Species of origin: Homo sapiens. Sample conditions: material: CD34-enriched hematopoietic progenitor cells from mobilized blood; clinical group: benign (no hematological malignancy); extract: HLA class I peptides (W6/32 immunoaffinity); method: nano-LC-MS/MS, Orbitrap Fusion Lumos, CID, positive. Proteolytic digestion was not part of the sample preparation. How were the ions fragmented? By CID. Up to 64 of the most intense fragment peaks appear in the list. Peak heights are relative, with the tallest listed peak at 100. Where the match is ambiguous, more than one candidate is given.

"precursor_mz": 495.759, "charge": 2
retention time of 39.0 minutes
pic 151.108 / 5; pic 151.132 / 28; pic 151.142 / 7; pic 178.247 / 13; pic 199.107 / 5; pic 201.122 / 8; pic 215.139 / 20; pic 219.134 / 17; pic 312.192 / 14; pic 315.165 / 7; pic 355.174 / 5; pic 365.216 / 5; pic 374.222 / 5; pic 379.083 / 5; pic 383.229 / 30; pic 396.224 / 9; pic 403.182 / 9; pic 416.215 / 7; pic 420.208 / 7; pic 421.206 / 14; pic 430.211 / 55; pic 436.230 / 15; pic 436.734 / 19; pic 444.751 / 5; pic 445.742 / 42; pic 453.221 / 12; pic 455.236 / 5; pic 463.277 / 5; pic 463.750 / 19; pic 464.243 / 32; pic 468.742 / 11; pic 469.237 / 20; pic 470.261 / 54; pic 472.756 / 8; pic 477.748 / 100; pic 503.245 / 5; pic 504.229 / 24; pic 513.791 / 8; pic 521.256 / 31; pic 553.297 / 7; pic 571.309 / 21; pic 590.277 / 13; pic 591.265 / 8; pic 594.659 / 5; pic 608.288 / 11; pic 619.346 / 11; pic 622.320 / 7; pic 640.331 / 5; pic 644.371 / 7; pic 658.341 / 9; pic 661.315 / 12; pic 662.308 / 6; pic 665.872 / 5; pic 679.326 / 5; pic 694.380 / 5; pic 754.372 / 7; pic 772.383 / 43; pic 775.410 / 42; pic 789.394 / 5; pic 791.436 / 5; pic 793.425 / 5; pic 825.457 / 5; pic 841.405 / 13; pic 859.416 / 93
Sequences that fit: {"TPLASTSNSL": "firm, 98%"}
PTMs: none
Formula: C41H71N11O17
Cleavages seen: 8 of 9
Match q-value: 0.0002
Source protein: Anillin (ANLN, Q9NQW6)
Residues: 846-855
What each peak is:
  199.11 b2
  201.12 y2-18
  219.13 y2
  312.19 b3
  315.17 y3-18
  365.22 b4-18
  383.23 b4
  403.18 y4-17
  420.21 y4
  470.26 b5
  503.25 y5-18
  504.23 y5-17
  521.26 y5
  553.30 b6-18
  571.31 b6
  590.28 y6-18
  591.27 y6-17
  608.29 y6
  640.33 b7-18
  658.34 b7
  661.32 y7-18
  679.33 y7
  754.37 b8-18
  772.38 b8
  841.41 b9-18
  859.42 b9